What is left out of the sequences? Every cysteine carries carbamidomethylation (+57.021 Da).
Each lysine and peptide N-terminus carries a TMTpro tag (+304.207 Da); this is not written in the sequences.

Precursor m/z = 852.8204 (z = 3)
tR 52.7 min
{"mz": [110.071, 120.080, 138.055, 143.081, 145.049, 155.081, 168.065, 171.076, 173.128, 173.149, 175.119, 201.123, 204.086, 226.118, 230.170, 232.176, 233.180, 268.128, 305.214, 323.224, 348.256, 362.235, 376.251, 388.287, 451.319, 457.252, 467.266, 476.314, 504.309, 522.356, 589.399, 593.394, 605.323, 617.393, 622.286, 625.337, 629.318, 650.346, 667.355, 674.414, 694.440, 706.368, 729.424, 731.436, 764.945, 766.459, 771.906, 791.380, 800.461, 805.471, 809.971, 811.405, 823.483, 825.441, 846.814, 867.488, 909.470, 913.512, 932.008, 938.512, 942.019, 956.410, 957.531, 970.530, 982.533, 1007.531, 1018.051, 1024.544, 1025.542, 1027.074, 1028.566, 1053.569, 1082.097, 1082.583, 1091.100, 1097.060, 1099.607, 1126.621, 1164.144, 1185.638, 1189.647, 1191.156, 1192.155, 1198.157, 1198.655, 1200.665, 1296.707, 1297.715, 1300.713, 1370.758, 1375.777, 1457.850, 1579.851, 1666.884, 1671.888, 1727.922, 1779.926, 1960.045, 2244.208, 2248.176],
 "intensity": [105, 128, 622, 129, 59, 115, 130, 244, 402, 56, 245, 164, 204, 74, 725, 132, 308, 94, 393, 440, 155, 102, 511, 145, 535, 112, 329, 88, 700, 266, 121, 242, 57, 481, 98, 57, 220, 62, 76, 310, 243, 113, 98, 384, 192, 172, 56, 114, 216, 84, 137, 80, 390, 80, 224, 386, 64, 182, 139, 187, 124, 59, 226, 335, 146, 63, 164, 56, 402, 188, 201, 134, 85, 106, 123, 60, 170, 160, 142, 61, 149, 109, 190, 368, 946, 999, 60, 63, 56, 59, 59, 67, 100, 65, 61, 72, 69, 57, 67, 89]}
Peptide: AQLGGPEAAKSDETAAK (prob. 0.99)
Molecular formula: C92[13C]21H189N23[15N]6O36; Explained intensity: 49%; Backbone bonds with an ion: 15 of 16; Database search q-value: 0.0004; From protein: Heat shock protein beta-1 (HSPB1, P04792); Location: 189-205; Species: Homo sapiens; Precursor neutral mass: 2555.439 Da; Residues whose order the peaks leave open: P6-E7
Fragment ions: internal AA at 143.081 | internal GP at 155.081 | whole tag at 305.214 | a1 at 348.256 | b1 at 376.251 | y1 at 451.319 | a2 at 476.314 | b2 at 504.309 | y2 at 522.356 | a3 at 589.399 | y3 at 593.394 | b3 at 617.393 | b4 at 674.414 | y4 at 694.440 | y8 2+ at 729.424 | b5 at 731.436 | y9 2+ at 764.945 | b10 2+ at 766.459 | y10 2+ at 800.461 | y5-H2O at 805.471 | b11 2+ at 809.971 | y5 at 823.483 | precursor-H2O 3+ at 846.814 | b12 2+ at 867.488 | y12 2+ at 913.512 | b13 2+ at 932.008 | y6 at 938.512 | y13 2+ at 942.019 | b7 at 957.531 | y14 2+ at 970.530 | b14 2+ at 982.533 | y7-H2O at 1007.531 | b15 2+ at 1018.051 | y7 at 1025.542 | y15 2+ at 1027.074 | b8 at 1028.566 | b16 2+ at 1053.569 | y16-H2O 2+ at 1082.097 | b9-NH3 at 1082.583 | y16 2+ at 1091.100 | b9 at 1099.607 | y8 at 1457.850

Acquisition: Origin (species): Homo sapiens. The digest was prepared with trypsin. Peptides were fragmented with HCD and the spectra were recorded on Orbitrap Exploris 480.